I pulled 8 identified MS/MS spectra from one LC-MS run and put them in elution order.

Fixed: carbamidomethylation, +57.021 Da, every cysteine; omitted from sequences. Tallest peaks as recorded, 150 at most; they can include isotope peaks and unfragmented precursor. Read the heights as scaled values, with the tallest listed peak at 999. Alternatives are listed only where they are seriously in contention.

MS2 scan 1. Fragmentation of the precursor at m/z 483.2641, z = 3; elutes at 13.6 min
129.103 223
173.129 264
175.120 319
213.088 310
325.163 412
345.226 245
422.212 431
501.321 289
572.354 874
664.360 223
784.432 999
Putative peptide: QGRPPQPDAGVGIR - 90%
Calculated monoisotopic mass: 1446.7692 Da
Precursor mass error: +0.9 ppm
Share of listed intensity explained: 89%
Precursor neutral mass: 1446.770 Da
Identified fragments: 175.120 = y1; 345.226 = y3; 501.321 = y5; 572.354 = y6; 784.432 = y8; 664.360 = b6; 325.163 = b3-NH3; 422.212 = b4-NH3; 213.088 = internal PD

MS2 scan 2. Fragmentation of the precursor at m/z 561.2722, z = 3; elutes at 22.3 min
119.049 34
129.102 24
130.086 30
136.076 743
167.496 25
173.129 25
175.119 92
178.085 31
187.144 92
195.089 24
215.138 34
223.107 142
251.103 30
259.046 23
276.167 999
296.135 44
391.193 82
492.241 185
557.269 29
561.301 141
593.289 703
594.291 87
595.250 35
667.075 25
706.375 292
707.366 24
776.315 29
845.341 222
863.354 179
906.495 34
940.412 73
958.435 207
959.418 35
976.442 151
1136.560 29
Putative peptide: YSTGHTESIITTDTR - 99%
Calculated monoisotopic mass: 1680.7955 Da
Precursor mass error: -0.4 ppm
Share of listed intensity explained: 88%
Precursor neutral mass: 1680.795 Da
Identified fragments: 175.119 = y1; 276.167 = y2; 391.193 = y3; 492.241 = y4; 593.289 = y5; 706.375 = y6; 906.495 = y8; 251.103 = b2; 776.315 = b7; 863.354 = b8; 976.442 = b9; 845.341 = b8-H2O; 958.435 = b9-H2O; 223.107 = a2; 187.144 = internal IT-CO; 195.089 = internal GH; 215.138 = internal IT; 296.135 = internal TGH; 136.076 = Imm-Y; 594.291 = y5 13C

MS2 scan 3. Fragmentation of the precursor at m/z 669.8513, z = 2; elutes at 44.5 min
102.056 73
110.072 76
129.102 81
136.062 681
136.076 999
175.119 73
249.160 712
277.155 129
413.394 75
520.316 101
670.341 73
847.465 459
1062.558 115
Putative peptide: YLNTPETPIYK - 85% / YLNTPETPLYK - 5%
Calculated monoisotopic mass: 1337.6867 Da
Precursor mass error: +1.0 ppm
Share of listed intensity explained: 73%
Precursor neutral mass: 1337.688 Da
Identified fragments for the leading candidate: 520.316 = y4; 847.465 = y7; 1062.558 = y9; 277.155 = b2; 129.102 = y1-H2O; 249.160 = a2; 102.056 = Imm-E; 136.076 = Imm-Y

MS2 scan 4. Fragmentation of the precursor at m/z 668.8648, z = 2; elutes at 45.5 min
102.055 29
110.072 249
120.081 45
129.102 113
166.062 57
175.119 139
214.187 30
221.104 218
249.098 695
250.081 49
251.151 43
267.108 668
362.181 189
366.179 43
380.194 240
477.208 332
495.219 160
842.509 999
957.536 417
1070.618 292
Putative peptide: EHLDPASSVLLR - 90%
Calculated monoisotopic mass: 1335.7147 Da
Precursor mass error: +0.3 ppm
Share of listed intensity explained: 90%
Precursor neutral mass: 1335.715 Da
Identified fragments: 175.119 = y1; 842.509 = y8; 957.536 = y9; 1070.618 = y10; 267.108 = b2; 380.194 = b3; 495.219 = b4; 249.098 = b2-H2O; 362.181 = b3-H2O; 477.208 = b4-H2O; 102.055 = a1; 251.151 = internal HL; 366.179 = internal HLD; 110.072 = Imm-H

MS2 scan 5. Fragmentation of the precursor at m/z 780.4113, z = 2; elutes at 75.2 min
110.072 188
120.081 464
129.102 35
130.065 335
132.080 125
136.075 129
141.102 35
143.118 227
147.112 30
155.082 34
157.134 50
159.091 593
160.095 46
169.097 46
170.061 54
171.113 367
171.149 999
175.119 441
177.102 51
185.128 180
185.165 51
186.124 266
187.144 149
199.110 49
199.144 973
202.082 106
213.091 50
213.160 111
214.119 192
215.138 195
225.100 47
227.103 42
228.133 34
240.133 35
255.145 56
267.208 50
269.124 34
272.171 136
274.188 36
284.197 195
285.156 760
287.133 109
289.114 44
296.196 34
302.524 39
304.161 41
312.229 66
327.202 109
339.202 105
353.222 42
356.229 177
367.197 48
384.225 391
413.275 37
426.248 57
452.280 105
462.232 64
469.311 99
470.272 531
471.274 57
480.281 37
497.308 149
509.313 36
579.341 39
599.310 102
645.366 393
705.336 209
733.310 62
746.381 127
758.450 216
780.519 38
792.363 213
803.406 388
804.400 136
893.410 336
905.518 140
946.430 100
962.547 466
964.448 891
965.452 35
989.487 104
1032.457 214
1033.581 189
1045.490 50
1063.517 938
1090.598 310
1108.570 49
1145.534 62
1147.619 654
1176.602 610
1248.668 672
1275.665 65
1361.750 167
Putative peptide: GINVLVATSGWSAER - 95% / GLNVLVATSGWSAER - 5%
Calculated monoisotopic mass: 1558.8104 Da
Precursor mass error: -1.5 ppm
Share of listed intensity explained: 40%
Precursor neutral mass: 1558.808 Da
Identified fragments for the leading candidate: 175.119 = y1; 304.161 = y2; 462.232 = y4; 705.336 = y6; 792.363 = y7; 893.410 = y8; 964.448 = y9; 1063.517 = y10; 1176.602 = y11; 1275.665 = y12; 171.113 = b2; 285.156 = b3; 384.225 = b4; 497.308 = b5; 287.133 = y2-NH3; 946.430 = y9-H2O; 367.197 = b4-NH3; 480.281 = b5-NH3; 143.118 = a2; 356.229 = a4; 469.311 = a5; 284.197 = internal LVA; 312.229 = internal VLV; 327.202 = internal INV; 159.091 = Imm-W; 160.095 = Imm-W 13C; 965.452 = y9 13C

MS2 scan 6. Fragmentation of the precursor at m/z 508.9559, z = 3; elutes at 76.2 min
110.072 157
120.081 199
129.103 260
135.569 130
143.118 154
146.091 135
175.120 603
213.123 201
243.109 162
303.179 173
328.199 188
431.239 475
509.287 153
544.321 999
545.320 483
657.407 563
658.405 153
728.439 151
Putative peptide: GGAGLGLAEAAILQQR - 90%
Calculated monoisotopic mass: 1523.8420 Da
Precursor mass error: +2.5 ppm
Share of listed intensity explained: 70%
Precursor neutral mass: 1523.846 Da
Identified fragments: 175.120 = y1; 303.179 = y2; 431.239 = y3; 544.321 = y4; 657.407 = y5; 728.439 = y6; 243.109 = b4; 545.320 = y4 13C; 658.405 = y5 13C

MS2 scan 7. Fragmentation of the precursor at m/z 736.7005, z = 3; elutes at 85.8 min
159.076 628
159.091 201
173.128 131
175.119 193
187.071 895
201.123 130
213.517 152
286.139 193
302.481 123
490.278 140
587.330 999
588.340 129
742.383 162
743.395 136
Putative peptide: DAVPYRPLDWTGSYPPAFR - 90%
Calculated monoisotopic mass: 2207.0800 Da
Precursor mass error: -0.1 ppm
Share of listed intensity explained: 77%
Precursor neutral mass: 2207.080 Da
Identified fragments: 175.119 = y1; 490.278 = y4; 587.330 = y5; 187.071 = b2; 286.139 = b3; 159.076 = a2; 159.091 = Imm-W

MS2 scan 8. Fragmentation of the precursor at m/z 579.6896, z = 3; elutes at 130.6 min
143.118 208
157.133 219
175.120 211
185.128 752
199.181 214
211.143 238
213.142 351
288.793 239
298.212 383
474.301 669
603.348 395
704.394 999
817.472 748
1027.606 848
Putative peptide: LALLGLEPLLTELSVR - 99%
Calculated monoisotopic mass: 1736.0448 Da
Precursor mass error: +1.3 ppm
Share of listed intensity explained: 84%
Precursor neutral mass: 1736.047 Da
Identified fragments: 175.120 = y1; 474.301 = y4; 603.348 = y5; 704.394 = y6; 817.472 = y7; 1027.606 = y9; 185.128 = b2; 298.212 = b3; 157.133 = a2; 211.143 = internal PL

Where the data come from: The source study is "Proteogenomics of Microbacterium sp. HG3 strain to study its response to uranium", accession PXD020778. The material is from Microbacterium sp. The sample: strain: HG3. Proteolysis was carried out with trypsin. Note that the instrument was Q Exactive HF.